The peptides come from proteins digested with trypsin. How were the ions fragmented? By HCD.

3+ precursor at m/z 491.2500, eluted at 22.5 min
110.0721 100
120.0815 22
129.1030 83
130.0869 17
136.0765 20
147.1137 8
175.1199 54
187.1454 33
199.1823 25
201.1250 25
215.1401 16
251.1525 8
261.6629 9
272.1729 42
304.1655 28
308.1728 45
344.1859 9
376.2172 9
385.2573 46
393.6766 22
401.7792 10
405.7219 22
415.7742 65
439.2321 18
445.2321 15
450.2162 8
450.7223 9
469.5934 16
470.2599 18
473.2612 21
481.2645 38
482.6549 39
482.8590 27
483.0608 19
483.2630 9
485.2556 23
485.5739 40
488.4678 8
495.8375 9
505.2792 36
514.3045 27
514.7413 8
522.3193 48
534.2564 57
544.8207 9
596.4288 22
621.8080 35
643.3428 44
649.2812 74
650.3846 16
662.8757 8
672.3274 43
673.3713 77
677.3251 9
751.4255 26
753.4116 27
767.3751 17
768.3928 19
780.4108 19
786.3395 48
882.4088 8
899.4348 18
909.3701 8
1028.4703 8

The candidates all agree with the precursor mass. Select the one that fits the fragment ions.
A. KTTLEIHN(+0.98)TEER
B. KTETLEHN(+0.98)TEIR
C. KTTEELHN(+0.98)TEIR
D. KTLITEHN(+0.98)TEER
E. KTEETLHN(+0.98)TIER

A, which is KTTLEIHN(+0.98)TEER. Matched b and y ions per candidate: 12 for A, 5 for B, 3 for C, 8 for D and 4 for E.

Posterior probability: 0.90
Ions assigned:
110.0721  imm H
175.1199  y1
304.1655  y2
344.1859  internal-TLE
393.6766  y6++
445.2321  internal-TTLE
450.2162  y7++
450.7223  y7++ isotope
485.2556  precursor-H2O+++
485.5739  precursor-NH3+++
514.7413  y8++
534.2564  y4
621.8080  y10++
649.2812  y5
672.3274  y11++
786.3395  y6
882.4088  y7-NH3
899.4348  y7
1028.4703  y8